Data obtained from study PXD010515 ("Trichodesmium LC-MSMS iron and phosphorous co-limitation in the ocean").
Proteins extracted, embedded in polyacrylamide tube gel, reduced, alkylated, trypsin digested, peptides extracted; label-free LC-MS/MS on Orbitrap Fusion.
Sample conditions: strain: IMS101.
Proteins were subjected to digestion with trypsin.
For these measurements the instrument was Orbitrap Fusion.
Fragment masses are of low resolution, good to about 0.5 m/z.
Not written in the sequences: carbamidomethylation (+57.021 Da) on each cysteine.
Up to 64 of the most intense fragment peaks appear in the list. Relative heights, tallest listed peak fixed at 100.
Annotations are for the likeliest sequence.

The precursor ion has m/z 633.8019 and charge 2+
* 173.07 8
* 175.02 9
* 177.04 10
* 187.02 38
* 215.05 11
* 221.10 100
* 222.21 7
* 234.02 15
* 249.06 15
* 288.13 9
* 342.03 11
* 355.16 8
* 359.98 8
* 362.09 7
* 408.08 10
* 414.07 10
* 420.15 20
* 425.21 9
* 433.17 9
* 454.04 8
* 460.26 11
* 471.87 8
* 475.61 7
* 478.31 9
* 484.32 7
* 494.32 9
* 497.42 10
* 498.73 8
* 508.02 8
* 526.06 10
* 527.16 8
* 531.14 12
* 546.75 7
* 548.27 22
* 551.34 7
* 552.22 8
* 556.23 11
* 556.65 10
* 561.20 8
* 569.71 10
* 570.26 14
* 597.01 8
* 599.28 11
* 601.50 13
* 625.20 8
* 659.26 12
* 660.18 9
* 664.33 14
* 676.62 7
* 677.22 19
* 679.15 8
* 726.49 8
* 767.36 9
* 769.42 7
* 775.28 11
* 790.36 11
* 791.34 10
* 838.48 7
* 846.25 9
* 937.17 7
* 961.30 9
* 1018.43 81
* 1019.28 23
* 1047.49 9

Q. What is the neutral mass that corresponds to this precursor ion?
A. From (m/z − 1.00728) × 2 we get 1265.589 Da.

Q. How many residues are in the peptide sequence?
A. Its length is 12 residues.

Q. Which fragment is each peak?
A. {"234.02": "y2 +SK", "420.15": "y4 +DA", "548.27": "y5 +Q", "677.22": "y6 +E", "790.36": "y7 +L", "961.30": "y9 +GN", "1018.43": "y10 +G", "249.06": "b2 +TF", "531.14": "y5-NH3", "659.26": "y6-H2O", "221.10": "a2", "288.13": "b3-H2O or y3-NH3", "1019.28": "y10 isotope"}

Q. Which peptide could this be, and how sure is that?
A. TFGGNLEQDASK
ID confidence: 99%

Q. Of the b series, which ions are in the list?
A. b2.

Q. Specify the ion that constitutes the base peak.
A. m/z 221.10 is assigned as a2, that is, the first 2 residues (TF), charge 1+, minus CO.

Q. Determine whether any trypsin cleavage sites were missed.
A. No missed cleavages.

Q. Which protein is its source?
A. NifX (nifX, Q9KJL6), residues 40 to 51.